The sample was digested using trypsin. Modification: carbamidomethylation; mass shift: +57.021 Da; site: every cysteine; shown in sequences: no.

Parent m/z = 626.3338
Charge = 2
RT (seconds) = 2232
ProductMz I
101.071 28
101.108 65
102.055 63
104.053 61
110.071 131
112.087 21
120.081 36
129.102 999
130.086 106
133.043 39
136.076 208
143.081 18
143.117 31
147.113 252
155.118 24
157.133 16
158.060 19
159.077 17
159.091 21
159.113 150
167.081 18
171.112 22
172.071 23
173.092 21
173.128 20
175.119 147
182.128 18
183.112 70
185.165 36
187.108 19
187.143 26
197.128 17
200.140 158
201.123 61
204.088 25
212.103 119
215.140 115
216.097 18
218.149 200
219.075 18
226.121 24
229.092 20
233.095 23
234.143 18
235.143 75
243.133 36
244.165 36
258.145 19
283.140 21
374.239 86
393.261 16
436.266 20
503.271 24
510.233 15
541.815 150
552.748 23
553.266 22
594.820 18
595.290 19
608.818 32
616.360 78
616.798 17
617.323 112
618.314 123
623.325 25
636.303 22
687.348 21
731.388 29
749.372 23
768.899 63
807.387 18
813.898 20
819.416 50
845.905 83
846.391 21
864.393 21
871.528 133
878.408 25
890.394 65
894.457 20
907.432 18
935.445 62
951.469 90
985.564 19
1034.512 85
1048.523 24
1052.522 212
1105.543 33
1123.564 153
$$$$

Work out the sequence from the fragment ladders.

A precursor at m/z 626.3338 with charge 2+ means a neutral mass of 1250.653 Da.

We read the y series from the C-terminus, starting from water plus a proton (19.018):
y1 147.113: +128.095 = K
y2 218.149: +71.036 = A
y? 374.239: +156.090 = a gap that may be R, or G + V (this step gives no order)
y? 616.360: +242.121 = a gap that may be E + L/I, or K + N, or N + Q (this step gives no order)
y? 731.388: +115.028 = D
y? 894.457: +163.069 = Y
y? 951.469: +57.012 = G
y? 1052.522: +101.053 = T
y? 1123.564: +71.042 = A
From the end of the y ladder to the whole peptide (MH+): 128.10 = K

b-ion ladder, read starting at the N-terminus, from a single proton (1.007):
b2 200.140: +199.133 = a gap that may be A + K (this step gives no order)
b? 636.303: +436.163 = unidentified residues
b? 749.372: +113.069 = L/I
b? 935.445: +186.073 = a gap that may be W, or A + D, or E + G (this step gives no order)
b? 1034.512: +99.067 = V
b? 1105.543: +71.031 = A
Going from the last b ion to the whole peptide (MH+ minus water): 128.11 = K

The complement of y 374.239 lies 129.06 from b 749.372: E
The complement of y 374.239 lies 57.02 from b 935.445: G

Sequence matched: KATGYDLEGVAK (theoretical mass 1250.651 Da). Telling L from I takes more than these masses.

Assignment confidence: 99%
Fragment annotation: 147.113 (y1) | 218.149 (y2) | 374.239 (y4) | 616.360 (y6) | 731.388 (y7) | 894.457 (y8) | 951.469 (y9) | 1052.522 (y10) | 1123.564 (y11) | 200.140 (b2) | 636.303 (b6) | 749.372 (b7) | 935.445 (b9) | 1034.512 (b10) | 1105.543 (b11) | 129.102 (y1-18) | 130.086 (y1-17) | 201.123 (y2-17) | 182.128 (b2-18) | 183.112 (b2-17) | 503.271 (b5-18) | 101.108 (a1) | 617.323 (p-18^2) | 102.055 (immonium E) | 136.076 (immonium Y)